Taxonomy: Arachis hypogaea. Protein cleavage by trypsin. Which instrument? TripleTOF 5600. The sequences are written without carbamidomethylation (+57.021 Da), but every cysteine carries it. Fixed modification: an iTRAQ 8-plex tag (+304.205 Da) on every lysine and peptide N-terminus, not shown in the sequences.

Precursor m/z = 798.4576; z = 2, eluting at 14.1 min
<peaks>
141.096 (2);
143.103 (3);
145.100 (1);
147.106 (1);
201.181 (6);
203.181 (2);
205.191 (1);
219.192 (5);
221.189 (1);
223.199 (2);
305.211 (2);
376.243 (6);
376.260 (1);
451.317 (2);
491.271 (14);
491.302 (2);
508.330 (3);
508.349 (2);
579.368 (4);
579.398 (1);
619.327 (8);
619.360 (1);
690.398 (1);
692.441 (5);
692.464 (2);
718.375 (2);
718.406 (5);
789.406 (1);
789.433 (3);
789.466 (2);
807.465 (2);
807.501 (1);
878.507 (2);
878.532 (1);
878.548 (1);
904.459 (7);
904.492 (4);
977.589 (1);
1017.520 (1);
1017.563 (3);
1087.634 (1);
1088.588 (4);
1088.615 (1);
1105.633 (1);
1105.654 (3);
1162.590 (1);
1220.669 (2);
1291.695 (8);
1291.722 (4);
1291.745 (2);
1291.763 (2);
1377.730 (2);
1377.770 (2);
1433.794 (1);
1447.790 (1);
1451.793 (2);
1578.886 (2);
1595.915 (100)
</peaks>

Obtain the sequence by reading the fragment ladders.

The neutral mass calculated from the precursor m/z 798.4576 and charge 2+ is 1594.901 Da.

Starting from water plus a proton (19.018), the y series reads from the C-terminus:
y1 451.317: +432.299 = K(+304.21)
y2 508.349: +57.032 = G
y3 579.368: +71.019 = A
y4 692.464: +113.096 = L/I
y5 807.501: +115.037 = D
y6 878.532: +71.031 = A
y7 977.589: +99.057 = V
y8 1105.654: +128.065 = Q
y9 1220.669: +115.015 = D
Mass difference, last y ion to MH+: 375.24 = A with the terminal +304.21

b series (read from the N-terminus; start 1.007, a proton):
b1 376.243: +375.236 = A with the terminal +304.21
b2 491.271: +115.028 = D
b3 619.327: +128.056 = Q
b4 718.406: +99.079 = V
b5 789.433: +71.027 = A
b6 904.459: +115.026 = D
b7 1017.563: +113.104 = L/I
b8 1088.588: +71.025 = A
Gap from the last b ion to MH+ - H2O: 489.31 = a gap, perhaps G + K(+304.21)

Match: ADQVADIAGK, calculated mass 1594.914 Da. Telling L from I takes more than these masses.

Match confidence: 0.99
Annotation:
y1+ 451.317
y2+ 508.349
y3+ 579.368
y4+ 692.464
y5+ 807.501
y6+ 878.532
y7+ 977.589
y8+ 1105.654
y9+ 1220.669
b1+ 376.243
b2+ 491.271
b3+ 619.327
b4+ 718.406
b5+ 789.433
b6+ 904.459
b7+ 1017.563
b8+ 1088.588
y8-H2O+ 1087.634
y8-NH3+ 1088.615
precursor-H2O++ 789.466
precursor+ 1595.915
intact tag 305.211